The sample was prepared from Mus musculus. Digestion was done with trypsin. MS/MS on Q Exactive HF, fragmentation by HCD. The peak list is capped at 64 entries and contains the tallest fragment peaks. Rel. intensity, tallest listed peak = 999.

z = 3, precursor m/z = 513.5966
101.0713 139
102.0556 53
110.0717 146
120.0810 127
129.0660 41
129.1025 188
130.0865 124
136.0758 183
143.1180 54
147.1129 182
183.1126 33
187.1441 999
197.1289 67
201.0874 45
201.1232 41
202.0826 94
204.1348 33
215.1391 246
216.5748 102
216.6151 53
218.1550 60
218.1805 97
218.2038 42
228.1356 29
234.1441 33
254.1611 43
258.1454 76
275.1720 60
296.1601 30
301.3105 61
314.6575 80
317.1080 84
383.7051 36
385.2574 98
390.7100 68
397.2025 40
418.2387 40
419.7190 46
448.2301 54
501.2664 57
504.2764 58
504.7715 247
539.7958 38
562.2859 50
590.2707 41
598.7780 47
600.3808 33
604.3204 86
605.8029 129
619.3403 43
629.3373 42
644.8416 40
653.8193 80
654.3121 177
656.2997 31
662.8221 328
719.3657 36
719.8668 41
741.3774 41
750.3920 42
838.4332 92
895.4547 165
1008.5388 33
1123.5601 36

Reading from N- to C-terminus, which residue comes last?
K, that is, lysine.

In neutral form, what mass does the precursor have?
Neutral mass: 1537.768 Da; formula: (m/z − 1.00728) × 3.

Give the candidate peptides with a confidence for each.
TLNSDLGPHWRDK (secure)

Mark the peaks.
110.0717 imm(H) | 129.1025 y1-H2O | 130.0865 y1-NH3 | 147.1129 y1 | 187.1441 a2 | 197.1289 b2-H2O | 202.0826 internal-NS | 215.1391 b2 | 228.1356 internal-LN | 317.1080 internal-NSD | 418.2387 y3 | 419.7190 y6(2+) | 448.2301 y7(2+) | 504.7715 y8(2+) | 562.2859 y9(2+) | 604.3204 y4 | 605.8029 y10(2+) | 653.8193 y11-H2O(2+) | 654.3121 y11-NH3(2+) | 662.8221 y11(2+) | 719.3657 y12(2+) | 719.8668 y12(2+) M+1 | 741.3774 y5 | 838.4332 y6 | 895.4547 y7 | 1008.5388 y8 | 1123.5601 y9

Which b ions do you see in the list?
b2.

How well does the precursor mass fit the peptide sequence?
Against the calculated m/z of 513.5952, the error is +2.7 ppm.